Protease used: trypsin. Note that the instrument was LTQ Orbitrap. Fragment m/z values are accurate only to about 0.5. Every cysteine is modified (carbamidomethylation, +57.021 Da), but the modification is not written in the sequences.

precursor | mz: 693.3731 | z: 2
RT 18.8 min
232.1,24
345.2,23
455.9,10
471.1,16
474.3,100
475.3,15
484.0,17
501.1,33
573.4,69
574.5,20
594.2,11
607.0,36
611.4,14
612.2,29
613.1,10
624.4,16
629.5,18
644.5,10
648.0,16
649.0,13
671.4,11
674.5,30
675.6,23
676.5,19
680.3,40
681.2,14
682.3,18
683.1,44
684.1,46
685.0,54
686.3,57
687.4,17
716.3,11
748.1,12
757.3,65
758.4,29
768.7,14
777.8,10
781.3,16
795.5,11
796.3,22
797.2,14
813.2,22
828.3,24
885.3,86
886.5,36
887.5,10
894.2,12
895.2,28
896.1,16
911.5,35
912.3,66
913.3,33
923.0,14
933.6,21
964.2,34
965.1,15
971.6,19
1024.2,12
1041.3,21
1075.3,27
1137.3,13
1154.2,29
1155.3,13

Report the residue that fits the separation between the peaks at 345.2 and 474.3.
The peaks are 129.1 apart, matching glutamate (E) with residue mass 129.0.

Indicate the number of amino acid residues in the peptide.
The peptide is 14 residues long.

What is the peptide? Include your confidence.
LSDNAGAALVEIGR (99%)

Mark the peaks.
m/z 232.1: y2
m/z 345.2: y3
m/z 474.3: y4
m/z 475.3: y4 iso1
m/z 484.0: b5-NH3
m/z 501.1: b5
m/z 573.4: y5
m/z 574.5: y5 iso1
m/z 612.2: b7-NH3
m/z 613.1: b7-NH3 iso1
m/z 684.1: precursor-H2O²⁺
m/z 686.3: y6
m/z 687.4: y6 iso1
m/z 757.3: y7
m/z 758.4: y7 iso1
m/z 796.3: b9-NH3
m/z 797.2: b9-NH3 iso1
m/z 813.2: b9
m/z 828.3: y8
m/z 885.3: y9
m/z 886.5: y9 iso1
m/z 894.2: b10-H2O
m/z 912.3: b10
m/z 913.3: b10 iso1
m/z 1041.3: b11